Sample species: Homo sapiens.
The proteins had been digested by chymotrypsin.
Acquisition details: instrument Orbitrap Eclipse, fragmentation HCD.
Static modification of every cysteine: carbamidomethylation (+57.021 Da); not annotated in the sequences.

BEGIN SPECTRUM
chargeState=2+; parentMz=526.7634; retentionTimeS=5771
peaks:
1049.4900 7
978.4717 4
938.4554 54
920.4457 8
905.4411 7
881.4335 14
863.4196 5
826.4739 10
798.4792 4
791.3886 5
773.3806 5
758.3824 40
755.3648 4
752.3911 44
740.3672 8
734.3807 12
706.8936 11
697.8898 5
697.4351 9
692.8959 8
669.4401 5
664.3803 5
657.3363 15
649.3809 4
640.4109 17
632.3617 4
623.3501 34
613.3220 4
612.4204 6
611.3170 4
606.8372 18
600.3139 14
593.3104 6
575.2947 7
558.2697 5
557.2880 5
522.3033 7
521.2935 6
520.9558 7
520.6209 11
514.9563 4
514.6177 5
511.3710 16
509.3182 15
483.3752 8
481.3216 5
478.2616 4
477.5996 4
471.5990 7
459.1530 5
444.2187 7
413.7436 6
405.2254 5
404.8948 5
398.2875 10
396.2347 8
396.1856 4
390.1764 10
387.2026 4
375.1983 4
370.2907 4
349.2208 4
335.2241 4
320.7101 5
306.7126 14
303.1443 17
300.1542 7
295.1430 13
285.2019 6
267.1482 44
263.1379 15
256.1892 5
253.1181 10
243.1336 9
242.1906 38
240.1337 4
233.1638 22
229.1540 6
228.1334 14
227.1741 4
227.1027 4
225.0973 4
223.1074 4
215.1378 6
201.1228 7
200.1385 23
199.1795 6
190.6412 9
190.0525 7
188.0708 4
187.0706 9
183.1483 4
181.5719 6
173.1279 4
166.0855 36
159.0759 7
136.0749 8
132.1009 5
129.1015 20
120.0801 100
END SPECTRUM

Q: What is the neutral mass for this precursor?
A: It comes to 1051.512 Da, via (m/z − 1.00728) × 2.

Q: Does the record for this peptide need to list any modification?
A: The answer is no.

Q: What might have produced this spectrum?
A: FFTGPLSHF, 99%

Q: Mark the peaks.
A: y1 166.09, y2 303.14, y3 390.18, y5 600.31, y6 657.34, y7 758.38, y8 905.44, b2 295.14, b3 396.19, b8²⁺ 444.22, y7-H2O 740.37, a2 267.15, immonium F 120.08
Probable co-eluting peptide: RKLLEGEETRLSF (3+, m/z 526.63): y2 253.12, b2 285.20, b3 398.29, b4 511.37, y4 522.30, y5 623.35, b5 640.41, b6 697.44, y6 752.39, b7 826.47, y7 881.43, y8 938.46